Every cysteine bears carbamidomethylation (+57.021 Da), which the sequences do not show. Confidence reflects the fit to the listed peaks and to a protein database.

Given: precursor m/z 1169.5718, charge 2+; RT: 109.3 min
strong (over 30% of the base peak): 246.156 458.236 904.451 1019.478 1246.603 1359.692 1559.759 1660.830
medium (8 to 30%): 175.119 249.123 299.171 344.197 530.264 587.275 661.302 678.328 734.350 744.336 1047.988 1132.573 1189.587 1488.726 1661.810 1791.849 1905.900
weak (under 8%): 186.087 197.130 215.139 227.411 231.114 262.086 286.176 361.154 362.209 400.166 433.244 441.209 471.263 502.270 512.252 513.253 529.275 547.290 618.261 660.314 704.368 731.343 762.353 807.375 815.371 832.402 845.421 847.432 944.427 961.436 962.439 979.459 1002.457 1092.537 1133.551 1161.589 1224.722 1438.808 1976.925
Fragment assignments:
ion	m/z
y1+	175.12
y2+	246.16
y4+	458.24
y5+	587.28
y6+	734.35
y7+	847.43
y8+	904.45
y9+	1019.48
y10+	1132.57
y11+	1189.59
y12+	1246.60
y13+	1359.69
y14+	1488.73
y15+	1559.76
y16+	1660.83
y17+	1791.85
y18+	1905.90
y19+	1976.93
b2+	249.12
b3+	362.21
b4+	433.24
b5+	547.29
b6+	678.33
b9+	979.46
b10+	1092.54
y4-NH3+	441.21
y9-NH3+	1002.46
b2-H2O+	231.11
b3-H2O+	344.20
b5-H2O+	529.28
b5-NH3+	530.26
b6-H2O+	660.31
b6-NH3+	661.30
b7-NH3+	762.35
b8-H2O+	832.40
b9-H2O+	961.44
b9-NH3+	962.44
internal AN	186.09
internal TI-H2O	197.13
internal TI	215.14
internal TIA	286.18
internal IAN	299.17
Peptide: FTIANMTAELGGLN(deam)GIFEPDAR
Confidence: 99%
Alternative assignments: none
Modifications: deamidation on N14
Precursor mass error: -0.9 ppm
Matched intensity: 87%
Cleavages seen: 19 of 21
Protein match: Aconitate hydratase A (MXAN_1282, Q1DCT4)
Location: 221-242
Organism: Myxococcus xanthus
Precursor neutral mass: 2337.129 Da

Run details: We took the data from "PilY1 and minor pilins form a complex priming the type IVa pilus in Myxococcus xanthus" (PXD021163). Derived from Myxococcus xanthus DK 1622. The sample: strain: DK1622 derivative. For digestion, trypsin was used. MS used: Q Exactive.